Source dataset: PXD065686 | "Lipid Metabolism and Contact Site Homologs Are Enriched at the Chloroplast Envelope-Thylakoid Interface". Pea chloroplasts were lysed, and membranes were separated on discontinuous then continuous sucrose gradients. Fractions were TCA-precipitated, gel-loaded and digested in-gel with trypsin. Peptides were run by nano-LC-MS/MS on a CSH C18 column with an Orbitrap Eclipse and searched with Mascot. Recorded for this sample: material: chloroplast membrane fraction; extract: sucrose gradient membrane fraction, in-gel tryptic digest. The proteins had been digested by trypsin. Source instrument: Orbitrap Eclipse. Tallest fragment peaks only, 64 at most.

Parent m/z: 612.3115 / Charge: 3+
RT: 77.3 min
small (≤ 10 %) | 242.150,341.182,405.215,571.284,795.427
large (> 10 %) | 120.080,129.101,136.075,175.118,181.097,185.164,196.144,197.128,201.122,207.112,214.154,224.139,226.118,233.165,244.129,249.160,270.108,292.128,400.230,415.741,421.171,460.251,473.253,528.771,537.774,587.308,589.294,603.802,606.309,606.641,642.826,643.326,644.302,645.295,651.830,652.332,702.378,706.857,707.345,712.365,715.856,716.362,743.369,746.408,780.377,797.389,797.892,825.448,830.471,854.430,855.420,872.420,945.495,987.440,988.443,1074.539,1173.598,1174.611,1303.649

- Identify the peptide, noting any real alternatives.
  {"QLYQEVEDKIEGIDR": "almost certain, 99%"}

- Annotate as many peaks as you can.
  136.075 → Imm-Y
589.294 → y5
606.641 → p-17^3
702.378 → y6
707.345 → y12-17^2
460.251 → y4
175.118 → y1
214.154 → a2
652.332 → y11^2+i
945.495 → y8
797.389 → y13^2
587.308 → y10^2
1074.539 → y9
606.309 → p-18^3
292.128 → int YQ
830.471 → y7
651.830 → y11^2
224.139 → b2-18
644.302 → b5-18
643.326 → y11-18^2+i
987.440 → b8-18
988.443 → b8-18+i
415.741 → y7^2
421.171 → int YQE
743.369 → b6-18
706.857 → y12-18^2
528.771 → y9-18^2
642.826 → y11-18^2
473.253 → y8^2
244.129 → int DK
715.856 → y12^2
872.420 → b7-18
537.774 → y9^2
1174.611 → y10+i
1173.598 → y10
405.215 → b3
571.284 → y5-18
242.150 → b2